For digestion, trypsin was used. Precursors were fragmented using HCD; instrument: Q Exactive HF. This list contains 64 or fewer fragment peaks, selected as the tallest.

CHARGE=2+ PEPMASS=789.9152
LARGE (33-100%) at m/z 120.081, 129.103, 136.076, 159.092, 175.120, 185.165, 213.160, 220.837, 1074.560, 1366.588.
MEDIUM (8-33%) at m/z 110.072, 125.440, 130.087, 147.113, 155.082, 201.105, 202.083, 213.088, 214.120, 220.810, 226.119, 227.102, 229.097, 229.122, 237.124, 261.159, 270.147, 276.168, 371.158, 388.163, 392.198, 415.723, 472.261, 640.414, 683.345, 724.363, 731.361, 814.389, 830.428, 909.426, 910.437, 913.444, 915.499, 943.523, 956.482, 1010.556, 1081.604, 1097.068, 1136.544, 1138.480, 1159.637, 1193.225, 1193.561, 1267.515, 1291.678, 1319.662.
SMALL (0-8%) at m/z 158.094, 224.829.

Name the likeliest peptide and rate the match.
RGQNFQVLMIMNK
Confidence: very high

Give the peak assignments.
[(147.113, "y1"), (261.159, "y2"), (392.198, "y3"), (683.345, "y11 2+"), (731.361, "b6"), (830.428, "b7"), (415.723, "b7 2+"), (943.523, "b8"), (472.261, "b8 2+"), (1074.560, "b9"), (129.103, "y1-H2O"), (130.087, "y1-NH3"), (120.081, "imm(F)")]